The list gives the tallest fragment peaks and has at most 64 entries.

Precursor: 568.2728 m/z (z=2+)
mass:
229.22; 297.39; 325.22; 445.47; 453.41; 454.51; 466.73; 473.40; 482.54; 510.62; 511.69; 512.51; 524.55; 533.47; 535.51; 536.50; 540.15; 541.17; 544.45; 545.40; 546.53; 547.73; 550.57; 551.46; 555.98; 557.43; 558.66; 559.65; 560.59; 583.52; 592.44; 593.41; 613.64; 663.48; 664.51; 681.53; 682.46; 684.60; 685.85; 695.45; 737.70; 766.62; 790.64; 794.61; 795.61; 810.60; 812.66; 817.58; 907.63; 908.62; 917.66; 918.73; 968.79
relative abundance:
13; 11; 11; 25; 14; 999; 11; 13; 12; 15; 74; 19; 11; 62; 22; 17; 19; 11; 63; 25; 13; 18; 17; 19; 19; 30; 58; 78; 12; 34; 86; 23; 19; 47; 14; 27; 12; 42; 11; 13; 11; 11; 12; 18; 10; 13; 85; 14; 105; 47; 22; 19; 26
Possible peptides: {"IDPFAGSESGR": "confident"}
Calculated mass: 1134.5306 Da | Matched intensity: 63% | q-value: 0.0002 | Residues the ladder does not order: I1-D2, P3-F4, S7-R11
Labelled peaks: 454.51 = y9^2 | 907.63 = y9 | 592.44 = y6 | 559.65 = parent-18^2 | 544.45 = b5 | 908.62 = y9 13C | 663.48 = y7 | 583.52 = b6-18 | 545.40 = b5 13C | 593.41 = y6 13C | 535.51 = y5 | 664.51 = y7 13C

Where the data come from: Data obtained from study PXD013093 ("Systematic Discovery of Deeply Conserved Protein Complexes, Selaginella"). Sample organism: Selaginella moellendorffii. Enzyme: trypsin. Instrument used: Orbitrap Fusion Lumos. MS2 resolution: low (0.5 m/z tolerance).